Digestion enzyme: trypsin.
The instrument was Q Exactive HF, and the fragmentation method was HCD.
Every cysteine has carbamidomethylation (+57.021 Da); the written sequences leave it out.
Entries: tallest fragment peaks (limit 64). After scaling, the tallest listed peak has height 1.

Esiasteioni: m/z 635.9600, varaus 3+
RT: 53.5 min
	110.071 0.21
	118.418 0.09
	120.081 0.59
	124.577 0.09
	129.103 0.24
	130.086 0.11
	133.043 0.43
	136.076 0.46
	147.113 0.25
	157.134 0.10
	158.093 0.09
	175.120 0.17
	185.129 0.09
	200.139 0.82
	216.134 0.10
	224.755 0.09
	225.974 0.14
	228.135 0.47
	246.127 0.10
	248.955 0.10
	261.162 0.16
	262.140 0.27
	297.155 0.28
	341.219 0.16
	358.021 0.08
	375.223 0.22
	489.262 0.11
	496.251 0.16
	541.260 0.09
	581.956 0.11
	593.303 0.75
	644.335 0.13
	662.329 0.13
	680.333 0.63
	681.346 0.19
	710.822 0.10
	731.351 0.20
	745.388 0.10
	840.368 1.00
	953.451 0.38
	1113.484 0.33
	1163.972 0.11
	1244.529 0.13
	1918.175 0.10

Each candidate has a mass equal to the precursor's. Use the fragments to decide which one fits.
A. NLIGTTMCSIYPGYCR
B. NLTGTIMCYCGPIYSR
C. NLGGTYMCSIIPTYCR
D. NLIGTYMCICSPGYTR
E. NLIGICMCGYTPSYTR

D
b and y ions with a match: 3 for A, 2 for B, 2 for C, 11 for D and 3 for E.

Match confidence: very high
Peaks accounted for:
mz,ion
175.120,y1
496.251,y4
593.303,y5
297.155,y5++
680.333,y6
840.368,y7
953.451,y8
1113.484,y9
1244.529,y10
228.135,b2
341.219,b3
158.093,y1-NH3
662.329,y6-H2O
644.335,b6-H2O
200.139,a2
133.043,imm. C(cam)
136.076,imm. Y